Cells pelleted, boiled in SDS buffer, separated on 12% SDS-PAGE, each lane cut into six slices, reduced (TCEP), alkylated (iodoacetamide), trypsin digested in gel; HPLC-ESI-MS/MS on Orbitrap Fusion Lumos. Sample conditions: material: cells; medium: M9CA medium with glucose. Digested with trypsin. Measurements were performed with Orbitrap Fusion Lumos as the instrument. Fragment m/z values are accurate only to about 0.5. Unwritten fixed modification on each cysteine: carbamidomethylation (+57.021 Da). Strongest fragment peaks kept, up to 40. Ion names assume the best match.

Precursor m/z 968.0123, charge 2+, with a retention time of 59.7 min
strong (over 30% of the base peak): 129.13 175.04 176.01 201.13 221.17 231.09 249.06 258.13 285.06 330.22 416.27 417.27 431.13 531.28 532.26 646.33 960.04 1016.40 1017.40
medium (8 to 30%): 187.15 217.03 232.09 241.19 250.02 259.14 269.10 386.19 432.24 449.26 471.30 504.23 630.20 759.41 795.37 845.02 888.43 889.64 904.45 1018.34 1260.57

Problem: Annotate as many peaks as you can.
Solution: y1 175.04 | y3 416.27 | y4 531.28 | y5 646.33 | y6 759.41 | y7 888.43 | y8 1016.40 | y10^2 630.20 | b2 249.06 | b4 449.26 | b2-H2O 231.09 | b3-H2O 330.22 | b4-H2O 431.13 | a2 221.17

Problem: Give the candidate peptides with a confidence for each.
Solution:
#1 FTVTLDNKQEIDDLKR (99%)

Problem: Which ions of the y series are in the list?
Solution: y1, y3, y4, y5, y6, y7, y8 and y10.